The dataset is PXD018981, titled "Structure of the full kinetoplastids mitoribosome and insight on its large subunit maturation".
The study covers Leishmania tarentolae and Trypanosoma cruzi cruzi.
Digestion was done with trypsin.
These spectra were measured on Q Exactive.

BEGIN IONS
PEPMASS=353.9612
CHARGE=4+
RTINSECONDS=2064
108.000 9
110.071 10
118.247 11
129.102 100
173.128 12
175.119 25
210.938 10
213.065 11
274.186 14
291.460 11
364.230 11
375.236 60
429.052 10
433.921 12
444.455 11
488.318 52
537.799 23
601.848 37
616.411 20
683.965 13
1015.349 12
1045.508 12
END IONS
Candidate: IPKSNEQKLTVR
Probability: 99%
Mods: none
Elemental formula: C61H109N19O19
Share of listed intensity explained: 52%
Precursor neutral mass: 1411.816 Da
Order not shown by the fragments: S4-Q7
Peak identities:
- y1 +R, 175.119
- y2 +V, 274.186
- y3 +T, 375.236
- y4 +L, 488.318
- y5 +K, 616.411
- y9++, 537.799
- y10++ +K, 601.848
- y11+++ +P, 433.921
- y6-NH3++, 364.230